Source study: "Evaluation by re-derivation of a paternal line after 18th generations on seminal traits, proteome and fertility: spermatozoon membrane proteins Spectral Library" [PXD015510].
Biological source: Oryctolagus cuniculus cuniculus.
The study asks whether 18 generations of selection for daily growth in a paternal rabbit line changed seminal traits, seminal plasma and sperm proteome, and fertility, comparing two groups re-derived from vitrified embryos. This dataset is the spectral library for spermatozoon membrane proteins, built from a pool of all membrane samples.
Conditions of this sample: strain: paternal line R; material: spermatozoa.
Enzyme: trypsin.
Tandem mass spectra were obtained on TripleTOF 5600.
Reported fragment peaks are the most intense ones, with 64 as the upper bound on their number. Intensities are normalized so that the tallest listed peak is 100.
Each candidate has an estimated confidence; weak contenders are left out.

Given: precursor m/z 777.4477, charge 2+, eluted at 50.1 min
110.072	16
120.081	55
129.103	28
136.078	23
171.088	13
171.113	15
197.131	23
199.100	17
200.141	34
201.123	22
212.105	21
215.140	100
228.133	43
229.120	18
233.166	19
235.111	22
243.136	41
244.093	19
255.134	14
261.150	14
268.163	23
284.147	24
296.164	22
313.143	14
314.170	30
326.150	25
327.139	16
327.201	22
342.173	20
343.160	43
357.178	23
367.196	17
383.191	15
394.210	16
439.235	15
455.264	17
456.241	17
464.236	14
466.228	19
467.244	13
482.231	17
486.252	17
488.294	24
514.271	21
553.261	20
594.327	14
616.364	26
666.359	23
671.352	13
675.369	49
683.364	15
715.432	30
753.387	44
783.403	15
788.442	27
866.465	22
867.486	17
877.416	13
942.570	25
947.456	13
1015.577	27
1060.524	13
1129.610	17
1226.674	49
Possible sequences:
- ELAANINLVQDILK (prob. 0.90)
Modified residues: none; Molecular formula: C69H120N18O22; Precursor error: -1.0 ppm; Explained intensity: 26%; Protein's organism: Oryctolagus cuniculus; Residues whose order the peaks leave open: E1-L2, A4-L8, Q10-K14
Annotation: y_1-H2O = 129.10, a_2 = 215.14, b_2 = 243.14, b_3 = 314.17, int NLV = 327.20, int VQD = 343.16, int QDI = 357.18, b_4-H2O = 367.20, int LVQD = 456.24, b_6-H2O = 594.33, y_5 = 616.36, y_6 = 715.43